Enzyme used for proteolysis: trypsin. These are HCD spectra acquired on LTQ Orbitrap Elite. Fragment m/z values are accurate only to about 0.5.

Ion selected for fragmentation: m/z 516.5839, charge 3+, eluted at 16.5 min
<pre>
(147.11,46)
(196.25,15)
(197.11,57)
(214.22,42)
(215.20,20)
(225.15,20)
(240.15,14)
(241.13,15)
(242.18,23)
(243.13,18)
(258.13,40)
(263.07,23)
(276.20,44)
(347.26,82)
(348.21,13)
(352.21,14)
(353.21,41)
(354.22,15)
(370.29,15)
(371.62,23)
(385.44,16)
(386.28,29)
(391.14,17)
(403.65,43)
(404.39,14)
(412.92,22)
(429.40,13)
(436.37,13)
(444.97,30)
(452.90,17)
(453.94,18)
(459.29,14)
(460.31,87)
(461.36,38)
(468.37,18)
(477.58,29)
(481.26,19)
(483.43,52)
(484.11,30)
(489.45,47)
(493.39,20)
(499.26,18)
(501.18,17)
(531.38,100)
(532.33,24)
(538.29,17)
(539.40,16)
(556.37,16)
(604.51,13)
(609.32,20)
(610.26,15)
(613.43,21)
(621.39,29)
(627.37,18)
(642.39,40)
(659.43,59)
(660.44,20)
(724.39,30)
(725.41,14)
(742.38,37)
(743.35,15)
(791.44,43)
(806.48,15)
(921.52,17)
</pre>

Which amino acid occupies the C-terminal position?
Lysine (K)

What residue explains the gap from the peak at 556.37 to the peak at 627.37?
A residue mass of 71.04, that of alanine (A), matches the observed gap of 71.00.

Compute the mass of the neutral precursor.
(m/z − 1.00728) × 3 = 1546.730 Da.

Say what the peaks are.
y(1) +K (147.11), y(2) +E (276.20), y(3) +A (347.26), y(4) +L (460.31), y(5) +A (531.38), y(6) +Q (659.43), y(7) +M(+15.99) (806.48), y(7)++ (403.65), y(8) +D (921.52), b(2) +QI (242.18), b(3) +Q (370.29), b(4) +E (499.26), b(5) +G (556.37), b(6) +A (627.37), b(7) +D (742.38), b(7)++ (371.62), b(2)-NH3 (225.15), b(3)-H2O (352.21), b(3)-NH3 (353.21), b(4)-H2O (481.26), b(5)-H2O (538.29), b(6)-H2O (609.32), b(8)-H2O++ (436.37), a(2) (214.22), y(5) iso1 (532.33), y(6) iso1 (660.44), b(7) iso1 (743.35)

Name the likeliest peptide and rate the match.
QIQEGADM(+15.99)QALAEK
Match probability: 99%
Next best: none